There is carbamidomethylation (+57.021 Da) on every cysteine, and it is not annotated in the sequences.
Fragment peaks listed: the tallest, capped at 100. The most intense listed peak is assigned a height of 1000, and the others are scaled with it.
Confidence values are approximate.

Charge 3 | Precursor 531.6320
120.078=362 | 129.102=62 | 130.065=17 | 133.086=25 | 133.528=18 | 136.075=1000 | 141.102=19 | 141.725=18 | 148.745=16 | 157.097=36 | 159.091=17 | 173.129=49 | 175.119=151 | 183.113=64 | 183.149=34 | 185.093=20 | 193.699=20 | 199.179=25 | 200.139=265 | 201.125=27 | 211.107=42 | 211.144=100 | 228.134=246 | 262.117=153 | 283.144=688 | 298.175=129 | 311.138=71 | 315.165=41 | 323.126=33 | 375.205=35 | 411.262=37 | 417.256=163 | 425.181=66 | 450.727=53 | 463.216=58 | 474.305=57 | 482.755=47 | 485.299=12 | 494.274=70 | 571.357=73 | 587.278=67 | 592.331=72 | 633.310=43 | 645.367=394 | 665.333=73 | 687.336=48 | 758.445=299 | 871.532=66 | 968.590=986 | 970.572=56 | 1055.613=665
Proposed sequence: YFNISPLIIDNKR
Match probability: 99%
Runners-up: none
PTMs: none
Chemical formula: C74H117N19O20
Calculated monoisotopic mass: 1591.8722 Da
Precursor error: +1.2 ppm
Share of listed intensity explained: 86%
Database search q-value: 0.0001
From protein: Uncharacterized protein (PF3D7_1459400, Q8IKN7)
Species: Plasmodium falciparum
Order not fixed by the main ion series: Y1-F2, I9-D10, N11-K12
Labelled peaks: 136.075 = Y immonium | 968.590 = y8 | 283.144 = a2 | 1055.613 = y9 | 645.367 = y5 | 120.078 = F immonium | 758.445 = y6 | 200.139 = NI-CO internal | 228.134 = NI internal | 417.256 = y3 | 262.117 = FN internal | 175.119 = y1 | 298.175 = ISP internal | 211.144 = PL internal | 311.138 = b2 | 871.532 = y7 | 425.181 = b3 | 183.113 = IS-H2O internal | 173.129 = IS-CO internal | 315.165 = NIS internal | 411.262 = ISPL internal | 157.097 = SP-CO internal | 375.205 = FNI internal | 183.149 = PL-CO internal | 201.125 = IS internal | 185.093 = SP internal

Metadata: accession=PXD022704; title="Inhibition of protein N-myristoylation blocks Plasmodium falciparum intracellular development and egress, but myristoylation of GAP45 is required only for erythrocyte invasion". The sample was obtained from Plasmodium falciparum 3D7. Sample details: strain: 3D7; material: schizont-stage parasites (saponin-lysed infected erythrocytes); treatment: vehicle (DMSO); time: 11 hours labelling, 34 to 45 hours post-invasion; medium: RPMI 1640 with Albumax II; extract: YnMyr-labelled proteins, neutravidin enriched. The digest was prepared with trypsin. What were the spectra measured on? Q Exactive.